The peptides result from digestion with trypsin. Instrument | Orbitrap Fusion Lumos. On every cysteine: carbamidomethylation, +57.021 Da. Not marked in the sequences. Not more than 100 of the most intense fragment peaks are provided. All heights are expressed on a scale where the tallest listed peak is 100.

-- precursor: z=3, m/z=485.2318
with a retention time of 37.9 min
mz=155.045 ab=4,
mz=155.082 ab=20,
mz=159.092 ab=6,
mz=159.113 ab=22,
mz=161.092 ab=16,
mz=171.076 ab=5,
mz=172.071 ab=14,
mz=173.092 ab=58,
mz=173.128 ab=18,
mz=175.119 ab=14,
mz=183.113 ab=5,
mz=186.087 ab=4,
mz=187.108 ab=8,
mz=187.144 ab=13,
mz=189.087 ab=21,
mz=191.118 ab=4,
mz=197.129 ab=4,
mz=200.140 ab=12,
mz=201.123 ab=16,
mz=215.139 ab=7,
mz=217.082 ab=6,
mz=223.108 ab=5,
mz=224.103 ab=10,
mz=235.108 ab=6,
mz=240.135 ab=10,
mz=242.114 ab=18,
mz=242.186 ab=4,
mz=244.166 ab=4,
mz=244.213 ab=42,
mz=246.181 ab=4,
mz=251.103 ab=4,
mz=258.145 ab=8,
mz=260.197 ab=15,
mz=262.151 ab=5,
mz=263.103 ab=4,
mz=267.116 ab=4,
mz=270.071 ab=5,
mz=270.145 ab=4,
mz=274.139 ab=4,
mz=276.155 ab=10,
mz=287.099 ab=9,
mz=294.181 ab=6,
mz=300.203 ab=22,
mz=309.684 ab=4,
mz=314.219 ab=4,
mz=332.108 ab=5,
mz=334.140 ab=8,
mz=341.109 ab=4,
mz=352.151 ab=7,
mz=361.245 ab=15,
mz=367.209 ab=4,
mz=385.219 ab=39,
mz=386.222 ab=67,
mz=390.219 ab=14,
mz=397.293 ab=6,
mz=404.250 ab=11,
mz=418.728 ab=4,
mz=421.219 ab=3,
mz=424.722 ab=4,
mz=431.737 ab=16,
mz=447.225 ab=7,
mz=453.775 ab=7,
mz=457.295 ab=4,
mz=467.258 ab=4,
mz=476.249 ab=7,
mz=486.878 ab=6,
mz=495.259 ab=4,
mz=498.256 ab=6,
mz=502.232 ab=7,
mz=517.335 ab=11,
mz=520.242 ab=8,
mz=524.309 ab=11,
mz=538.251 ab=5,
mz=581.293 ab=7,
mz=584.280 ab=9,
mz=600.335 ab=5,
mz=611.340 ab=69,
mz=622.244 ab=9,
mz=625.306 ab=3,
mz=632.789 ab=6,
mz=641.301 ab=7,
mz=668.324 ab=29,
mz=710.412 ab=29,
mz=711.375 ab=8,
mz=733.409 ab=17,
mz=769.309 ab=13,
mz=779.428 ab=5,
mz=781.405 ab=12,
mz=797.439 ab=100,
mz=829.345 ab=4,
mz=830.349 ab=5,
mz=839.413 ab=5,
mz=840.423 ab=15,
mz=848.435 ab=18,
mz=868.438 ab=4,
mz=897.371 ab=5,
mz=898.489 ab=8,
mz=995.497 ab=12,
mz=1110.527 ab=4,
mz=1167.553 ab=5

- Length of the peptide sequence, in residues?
  It has 13 residues.

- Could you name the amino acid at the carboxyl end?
  Lysine, symbol K.

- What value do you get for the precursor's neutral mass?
  Taking the proton mass 1.00728 off the m/z and then multiplying by 3 gives 1452.674 Da.

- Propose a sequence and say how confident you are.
  * TANGDFDSELKEK (prob. 99%)

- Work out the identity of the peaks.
    276.155 y2
  404.250 y3
  517.335 y4
  733.409 y6
  367.209 y6²⁺
  848.435 y7
  424.722 y7²⁺
  995.497 y8
  498.256 y8²⁺
  1110.527 y9
  1167.553 y10
  584.280 y10²⁺
  641.301 y11²⁺
  173.092 b2
  258.145 y2-H2O
  632.789 y11-NH3²⁺
  155.082 b2-H2O
Probably mixed in: ATSVSYTIK (2+), giving y2 260.197, y3 361.245, y4 524.309, y5 611.340, y6 710.412, y7 797.439, y8 898.489